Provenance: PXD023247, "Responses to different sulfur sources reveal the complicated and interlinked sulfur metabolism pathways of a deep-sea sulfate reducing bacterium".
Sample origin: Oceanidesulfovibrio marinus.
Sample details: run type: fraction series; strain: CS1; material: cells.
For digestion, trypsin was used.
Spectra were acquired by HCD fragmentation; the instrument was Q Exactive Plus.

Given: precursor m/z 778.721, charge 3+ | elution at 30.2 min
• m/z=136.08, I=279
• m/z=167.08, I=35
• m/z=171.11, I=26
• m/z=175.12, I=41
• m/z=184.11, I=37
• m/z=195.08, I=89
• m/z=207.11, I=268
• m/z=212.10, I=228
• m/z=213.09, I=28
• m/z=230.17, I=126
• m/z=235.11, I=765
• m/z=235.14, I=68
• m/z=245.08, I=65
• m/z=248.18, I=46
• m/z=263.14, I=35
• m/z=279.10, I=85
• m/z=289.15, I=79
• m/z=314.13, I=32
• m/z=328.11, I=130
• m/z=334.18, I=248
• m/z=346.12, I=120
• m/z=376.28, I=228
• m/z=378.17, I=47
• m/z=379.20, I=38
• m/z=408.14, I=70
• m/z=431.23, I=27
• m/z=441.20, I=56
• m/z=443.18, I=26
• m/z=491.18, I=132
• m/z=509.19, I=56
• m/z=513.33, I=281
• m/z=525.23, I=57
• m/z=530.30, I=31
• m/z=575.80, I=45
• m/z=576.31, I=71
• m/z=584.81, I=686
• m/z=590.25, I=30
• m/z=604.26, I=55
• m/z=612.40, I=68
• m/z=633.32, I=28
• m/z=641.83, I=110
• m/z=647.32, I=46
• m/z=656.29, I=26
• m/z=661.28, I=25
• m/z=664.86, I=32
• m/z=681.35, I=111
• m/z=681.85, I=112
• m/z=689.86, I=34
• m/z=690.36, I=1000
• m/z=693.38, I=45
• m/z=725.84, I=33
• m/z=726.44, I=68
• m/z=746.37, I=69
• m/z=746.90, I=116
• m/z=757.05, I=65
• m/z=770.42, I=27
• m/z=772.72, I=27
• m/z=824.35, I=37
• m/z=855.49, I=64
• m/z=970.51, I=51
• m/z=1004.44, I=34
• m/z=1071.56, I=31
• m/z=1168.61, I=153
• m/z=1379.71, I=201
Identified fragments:
376.28	y_1 +K[+229.1629]
513.33	y_2 +H
612.40	y_3 +V
726.44	y_4 +N
855.49	y_5 +E
970.51	y_6 +D
1071.56	y_7 +T
1168.61	y_8 +P
584.81	y_8(2+)
641.83	y_9(2+) +N
1379.71	y_10 +P
690.36	y_10(2+)
746.90	y_11(2+) +I
235.11	b_2 +YA
334.18	b_3 +V
575.80	y_8-18(2+)
633.32	y_9-17(2+)
681.35	y_10-18(2+)
681.85	y_10-17(2+)
824.35	b_7-18
207.11	a_2
772.72	prec-18(3+)
171.11	int(AV)
184.11	int(PN-28)
212.10	int(PN)
235.14	int(VY-28)
245.08	int(DE)
263.14	int(VY)
279.10	int(YD)
314.13	int(PTD)
328.11	int(DET-18)
346.12	int(DET)
378.17	int(VYD)
408.14	int(YDE)
443.18	int(PTDE)
509.19	int(YDET)
525.23	int(PNPTD)
656.29	int(PTDENV)
136.08	Y immonium
230.17	intact tag
Suggested sequence: YAVYDETIPNPTDENVHK[+229.1629]
Conf.: very high, 99%
Alternative assignments: -
Modifications: a TMT 6/10/11-plex tag on K18; Formula: C101[13C]4H157N24[15N]O35; Intensity explained: 84%; Protein: Iron-containing alcohol dehydrogenase (DQK91_21595, A0A6P1Z9T4); Species: Oceanidesulfovibrio marinus